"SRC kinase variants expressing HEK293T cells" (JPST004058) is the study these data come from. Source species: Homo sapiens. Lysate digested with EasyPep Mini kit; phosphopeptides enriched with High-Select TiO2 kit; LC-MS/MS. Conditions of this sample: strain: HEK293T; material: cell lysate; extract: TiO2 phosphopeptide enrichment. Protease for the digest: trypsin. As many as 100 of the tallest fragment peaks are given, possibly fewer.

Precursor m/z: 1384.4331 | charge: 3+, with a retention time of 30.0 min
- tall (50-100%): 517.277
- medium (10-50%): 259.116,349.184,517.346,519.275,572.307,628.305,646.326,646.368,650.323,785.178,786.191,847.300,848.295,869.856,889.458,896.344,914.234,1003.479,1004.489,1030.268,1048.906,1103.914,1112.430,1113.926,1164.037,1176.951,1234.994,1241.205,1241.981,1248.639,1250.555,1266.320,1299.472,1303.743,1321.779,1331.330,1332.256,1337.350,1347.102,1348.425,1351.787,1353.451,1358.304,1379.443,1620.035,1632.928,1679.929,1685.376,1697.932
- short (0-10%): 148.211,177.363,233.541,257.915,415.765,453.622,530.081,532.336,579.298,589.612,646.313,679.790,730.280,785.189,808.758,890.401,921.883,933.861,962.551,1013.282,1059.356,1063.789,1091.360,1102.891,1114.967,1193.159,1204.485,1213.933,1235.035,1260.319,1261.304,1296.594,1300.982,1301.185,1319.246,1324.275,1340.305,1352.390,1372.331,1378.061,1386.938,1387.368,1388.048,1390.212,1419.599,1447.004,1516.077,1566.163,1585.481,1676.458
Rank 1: EDS[Phospho]DEEEDDDS[Phospho]EEDEEDDEDEDEDEDEIEPAAMK (strong, 90%)
PTMs: phosphorylation on S3 and phosphorylation on S11; Theoretical neutral mass: 4150.2734 Da; Share of listed intensity explained: 29%; Protein: Nucleolin (NCL, P19338); Protein positions: 143-176; Organism: Homo sapiens
Labelled peaks: y(3) = 349.184 | y(5) = 517.277 | y(6)-H2O = 628.305 | y(6) = 646.326 | y(12)-H2O(2+) = 679.790 | b(6) = 785.189 | b(7) = 914.234 | y(9) = 1003.479 | y(9) 13C = 1004.489 | y(19)-NH3(2+) = 1103.914 | y(19)(2+) = 1112.430 | y(20)(2+) = 1176.951 | p-H3PO4(3+) = 1351.787 | y(24)(2+) = 1447.004